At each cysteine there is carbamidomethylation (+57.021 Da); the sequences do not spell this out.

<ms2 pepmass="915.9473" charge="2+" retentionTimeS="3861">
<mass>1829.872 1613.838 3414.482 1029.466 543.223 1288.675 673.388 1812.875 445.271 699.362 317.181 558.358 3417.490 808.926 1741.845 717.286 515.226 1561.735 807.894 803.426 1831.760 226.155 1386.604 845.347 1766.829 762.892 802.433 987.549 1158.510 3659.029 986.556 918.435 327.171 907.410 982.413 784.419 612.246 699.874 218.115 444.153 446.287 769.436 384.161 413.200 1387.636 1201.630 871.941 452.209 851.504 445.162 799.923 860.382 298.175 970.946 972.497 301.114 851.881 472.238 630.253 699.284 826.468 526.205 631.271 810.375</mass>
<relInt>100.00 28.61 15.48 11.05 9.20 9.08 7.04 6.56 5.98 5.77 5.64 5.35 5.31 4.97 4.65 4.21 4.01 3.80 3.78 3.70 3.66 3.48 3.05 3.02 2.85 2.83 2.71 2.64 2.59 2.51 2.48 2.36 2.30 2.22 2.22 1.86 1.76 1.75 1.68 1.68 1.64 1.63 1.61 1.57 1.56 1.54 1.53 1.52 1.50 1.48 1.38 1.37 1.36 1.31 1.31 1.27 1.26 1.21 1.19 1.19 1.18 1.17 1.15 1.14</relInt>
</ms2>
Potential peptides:
1) GCPEVSSQALEDLKVQA (99%)
Modified residues: only the fixed ones; Calculated monoisotopic mass: 1829.8829 Da; Mass error: -1.6 ppm; Share of listed intensity explained: 37%; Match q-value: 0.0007; From protein: Thrombospondin type 3 repeat-containing protein (SAMN05444388_109118, A0A1M5S404); Protein positions: 354-370; Observed mass: 1829.880 Da; Specificity: one end was not made by the enzyme
Peaks accounted for: 218.115 is y2, 317.181 is y3, 445.271 is y4, 558.358 is y5, 673.388 is y6, 802.433 is y7, 986.556 is y9, 1201.630 is y11, 1288.675 is y12, 1613.838 is y15, 444.153 is b4, 543.223 is b5, 630.253 is b6, 717.286 is b7, 845.347 is b8, 1029.466 is b10, 1158.510 is b11, 1386.604 is b13, 1741.845 is b16, 784.419 is y7-H2O, 612.246 is b6-H2O, 699.284 is b7-H2O, 515.226 is a5, 413.200 is internal PEVS

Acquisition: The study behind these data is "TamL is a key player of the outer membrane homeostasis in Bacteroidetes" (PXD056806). The sample analysed here came from Flavobacterium johnsoniae. Conditions of this sample: medium: CYE medium. Proteolysis was carried out with trypsin. Spectra from timsTOF Pro.